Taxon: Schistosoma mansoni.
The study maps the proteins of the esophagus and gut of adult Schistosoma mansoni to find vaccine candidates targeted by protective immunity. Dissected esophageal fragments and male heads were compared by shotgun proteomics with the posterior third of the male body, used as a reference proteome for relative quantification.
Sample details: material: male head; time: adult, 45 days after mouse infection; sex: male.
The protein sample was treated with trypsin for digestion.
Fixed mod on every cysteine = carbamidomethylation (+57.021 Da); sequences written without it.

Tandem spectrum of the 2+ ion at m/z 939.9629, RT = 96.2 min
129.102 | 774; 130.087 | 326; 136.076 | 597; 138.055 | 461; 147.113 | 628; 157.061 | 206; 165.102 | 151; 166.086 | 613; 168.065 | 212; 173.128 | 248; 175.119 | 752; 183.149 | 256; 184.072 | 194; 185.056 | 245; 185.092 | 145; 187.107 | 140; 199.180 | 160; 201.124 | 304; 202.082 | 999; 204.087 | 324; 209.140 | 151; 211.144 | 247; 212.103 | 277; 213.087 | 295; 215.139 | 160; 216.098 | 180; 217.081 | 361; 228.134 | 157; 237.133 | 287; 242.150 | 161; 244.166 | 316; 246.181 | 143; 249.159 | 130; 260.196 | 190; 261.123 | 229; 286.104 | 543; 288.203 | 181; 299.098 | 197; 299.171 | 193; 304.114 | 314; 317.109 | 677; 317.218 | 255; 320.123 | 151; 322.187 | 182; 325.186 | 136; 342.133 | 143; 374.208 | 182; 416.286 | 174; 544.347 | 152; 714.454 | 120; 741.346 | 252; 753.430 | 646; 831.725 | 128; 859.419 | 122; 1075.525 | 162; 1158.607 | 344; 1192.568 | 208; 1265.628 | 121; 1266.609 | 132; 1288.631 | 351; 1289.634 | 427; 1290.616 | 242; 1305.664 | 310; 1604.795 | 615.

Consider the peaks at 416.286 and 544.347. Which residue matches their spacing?
Gap of 128.061 observed, consistent with residue mass 128.059 for glutamine (Q).

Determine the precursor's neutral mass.
(m/z − 1.00728) × 2 = 1877.911 Da.

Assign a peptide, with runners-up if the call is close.
NSDVGTFSDGGQGLQVAVK
Confidence: 0.99

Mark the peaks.
147.113 (y1) | 246.181 (y2) | 317.218 (y3) | 416.286 (y4) | 544.347 (y5) | 714.454 (y7) | 1158.607 (y12) | 202.082 (b2) | 317.109 (b3) | 129.102 (y1-H2O) | 130.087 (y1-NH3) | 184.072 (b2-H2O) | 185.056 (b2-NH3) | 299.098 (b3-H2O) | 299.171 (internal QGL)

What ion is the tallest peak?
m/z 202.082 is due to b2, that is, the first 2 residues (NS), charge 1+.

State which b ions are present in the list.
b2 and b3.

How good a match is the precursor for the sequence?
Referenced to the computed m/z of 939.9632, the error is -0.4 ppm.